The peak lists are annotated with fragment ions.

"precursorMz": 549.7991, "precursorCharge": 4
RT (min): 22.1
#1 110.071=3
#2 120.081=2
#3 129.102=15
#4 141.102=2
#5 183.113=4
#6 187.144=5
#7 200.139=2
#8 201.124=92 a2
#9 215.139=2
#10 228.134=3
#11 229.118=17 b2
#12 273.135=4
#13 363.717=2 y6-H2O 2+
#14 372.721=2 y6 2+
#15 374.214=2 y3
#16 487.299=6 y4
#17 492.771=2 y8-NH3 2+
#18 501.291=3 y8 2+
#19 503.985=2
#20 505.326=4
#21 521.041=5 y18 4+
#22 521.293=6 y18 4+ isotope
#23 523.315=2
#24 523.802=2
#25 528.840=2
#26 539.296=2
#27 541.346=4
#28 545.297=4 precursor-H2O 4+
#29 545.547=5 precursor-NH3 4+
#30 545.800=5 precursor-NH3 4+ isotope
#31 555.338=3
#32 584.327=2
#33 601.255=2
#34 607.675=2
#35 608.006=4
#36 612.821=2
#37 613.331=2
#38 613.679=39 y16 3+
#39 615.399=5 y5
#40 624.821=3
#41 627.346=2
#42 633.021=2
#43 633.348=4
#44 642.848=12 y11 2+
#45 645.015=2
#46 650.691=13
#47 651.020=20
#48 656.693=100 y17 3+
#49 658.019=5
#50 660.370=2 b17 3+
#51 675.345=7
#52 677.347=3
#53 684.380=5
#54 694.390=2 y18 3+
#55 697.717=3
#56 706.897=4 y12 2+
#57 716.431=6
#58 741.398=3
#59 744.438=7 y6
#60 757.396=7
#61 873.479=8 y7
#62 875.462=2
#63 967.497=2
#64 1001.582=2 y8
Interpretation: DLEGNRVKGPEKEEKLRQA (high)
Formula: C92H158N30O32; Calculated monoisotopic mass: 2195.1658 Da; Backbone bonds with an ion: 12 of 18; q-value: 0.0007; Protein's organism: Homo sapiens; Order not fixed by the main ion series: G4-V7, G9-E11, Q18-A19

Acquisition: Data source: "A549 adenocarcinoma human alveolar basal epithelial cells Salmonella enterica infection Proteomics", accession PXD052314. The study's record names Escherichia coli and Homo sapiens. Sample details: strain: A549; material: cells. Enzyme: none (no digestion step). Fragment spectra were generated by HCD and measured on Orbitrap Exploris 480.